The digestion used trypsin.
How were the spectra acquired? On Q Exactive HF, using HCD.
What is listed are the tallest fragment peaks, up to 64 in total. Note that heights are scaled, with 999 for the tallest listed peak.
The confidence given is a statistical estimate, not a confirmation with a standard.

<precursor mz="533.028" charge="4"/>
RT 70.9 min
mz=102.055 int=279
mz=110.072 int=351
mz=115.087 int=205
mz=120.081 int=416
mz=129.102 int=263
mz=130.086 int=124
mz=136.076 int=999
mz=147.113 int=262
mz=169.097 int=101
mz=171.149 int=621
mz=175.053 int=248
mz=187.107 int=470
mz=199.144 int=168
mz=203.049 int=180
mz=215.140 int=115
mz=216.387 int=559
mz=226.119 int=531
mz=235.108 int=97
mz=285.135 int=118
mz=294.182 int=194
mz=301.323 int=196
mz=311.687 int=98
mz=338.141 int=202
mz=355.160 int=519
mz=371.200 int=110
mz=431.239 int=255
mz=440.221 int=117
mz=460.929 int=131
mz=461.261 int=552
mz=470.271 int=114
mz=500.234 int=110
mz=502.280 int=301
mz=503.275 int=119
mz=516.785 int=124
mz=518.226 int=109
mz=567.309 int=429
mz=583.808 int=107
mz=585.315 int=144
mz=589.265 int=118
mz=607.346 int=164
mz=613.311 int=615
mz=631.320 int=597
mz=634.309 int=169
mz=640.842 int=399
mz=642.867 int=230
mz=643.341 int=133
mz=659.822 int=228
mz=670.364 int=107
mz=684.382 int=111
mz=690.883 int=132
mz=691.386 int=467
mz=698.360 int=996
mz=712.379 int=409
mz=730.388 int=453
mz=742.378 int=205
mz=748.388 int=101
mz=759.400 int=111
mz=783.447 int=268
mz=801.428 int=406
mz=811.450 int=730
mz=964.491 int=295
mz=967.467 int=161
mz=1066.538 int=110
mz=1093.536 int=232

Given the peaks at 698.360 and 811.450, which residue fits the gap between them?
Observed difference: 113.090. Matching residue: leucine or isoleucine (L/I). Residue mass: 113.084.

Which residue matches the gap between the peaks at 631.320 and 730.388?
The gap is 99.068, which matches valine (V), residue mass 99.068.

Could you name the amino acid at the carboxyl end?
The residue is lysine (K).

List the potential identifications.
VVDRPMLPQEYAVEAHFK [99%]

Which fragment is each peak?
147.11 is y1; 294.18 is y2; 431.24 is y3; 502.28 is y4; 631.32 is y5; 730.39 is y6; 801.43 is y7; 964.49 is y8; 1093.54 is y9; 659.82 is y11^2+; 440.22 is y11^3+; 199.14 is b2; 470.27 is b4; 698.36 is b6; 811.45 is b7; 129.10 is y1-18; 130.09 is y1-17; 613.31 is y5-18; 712.38 is y6-18; 171.15 is a2; 226.12 is int. PQ; 235.11 is int. YA; 285.14 is int. HF; 355.16 is int. PQE; 518.23 is int. PQEY; 589.27 is int. PQEYA; 102.06 is imm E; 110.07 is imm H; 120.08 is imm F; 136.08 is imm Y

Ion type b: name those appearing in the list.
b2, b4, b6 and b7.

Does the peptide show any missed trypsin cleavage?
None present.